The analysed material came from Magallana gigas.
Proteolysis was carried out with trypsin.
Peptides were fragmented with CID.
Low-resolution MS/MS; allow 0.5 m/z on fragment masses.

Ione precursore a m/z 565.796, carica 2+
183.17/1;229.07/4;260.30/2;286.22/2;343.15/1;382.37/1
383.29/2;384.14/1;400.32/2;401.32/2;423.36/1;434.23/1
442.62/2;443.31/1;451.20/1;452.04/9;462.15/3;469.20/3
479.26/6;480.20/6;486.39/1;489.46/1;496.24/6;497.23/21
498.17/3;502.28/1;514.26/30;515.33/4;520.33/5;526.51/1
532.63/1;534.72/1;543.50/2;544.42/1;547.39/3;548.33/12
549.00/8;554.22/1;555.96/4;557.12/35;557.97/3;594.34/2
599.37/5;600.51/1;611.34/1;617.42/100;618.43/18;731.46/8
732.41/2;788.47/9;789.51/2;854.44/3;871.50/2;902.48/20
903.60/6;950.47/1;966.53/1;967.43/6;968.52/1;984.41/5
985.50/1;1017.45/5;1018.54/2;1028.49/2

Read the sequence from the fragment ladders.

Precursor: m/z 565.796; charge: 2+; neutral mass: 1129.577 Da.

y ions in order from the C-terminus, measured from water plus a proton (19.018):
y2 260.30: +241.28 = a mass that would fit K/Q + L/I
y4 520.33: +260.03 = a mass that would fit E + M, or F + L/I, or L/I + M(+15.99), or P + Y
y5 617.42: +97.09 = P
y6 731.46: +114.04 = N
y7 788.47: +57.01 = G
y8 902.48: +114.01 = N
y9 1017.45: +114.97 = D
From the end of the y ladder to the whole peptide (MH+): 113.13 = L/I

b ladder, starting at 1.007 for a proton, read from the N-terminus:
b2 229.07: +228.06 = a mass that would fit D + L/I, or E + V, or M + P, or N + N
b4 400.32: +171.25 = a mass that would fit G + N
b5 514.26: +113.94 = N
b ion 984.41: +470.15 = an unresolved gap
Last b ion to MH+ minus water: 128.16 = K/Q

b 984.41 plus y 260.30 differs from the neutral mass plus two protons by 113.12 = L/I

These singly charged ions give only part of the sequence: LDNGNP{260.03}L(K/Q). Read L as L or I.

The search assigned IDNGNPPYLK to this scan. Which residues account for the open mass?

PY weighs 260.116, for the gap of 260.03.
Peptide mass: 1129.577 Da (calculated).

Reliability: 0.99
Marked peaks: {"y5": 617.42, "p-H2O++": 557.12, "b5": 514.26, "b5-NH3": 497.23, "y8": 902.48, "y5 isotope": 618.43, "y7": 788.47, "y8++": 452.04, "y6": 731.46, "y8 isotope": 903.60, "b5-H2O": 496.24, "b9-NH3": 967.43, "y4": 520.33, "y9": 1017.45, "y5-H2O": 599.37, "b9": 984.41, "b5 isotope": 515.33, "b2": 229.07, "b8-NH3": 854.44, "b5-NH3 isotope": 498.17, "y2": 260.30, "y7 isotope": 789.51, "b4": 400.32, "y6 isotope": 732.41, "y9 isotope": 1018.54, "y5-H2O isotope": 600.51, "b9-NH3 isotope": 968.52, "b9 isotope": 985.50}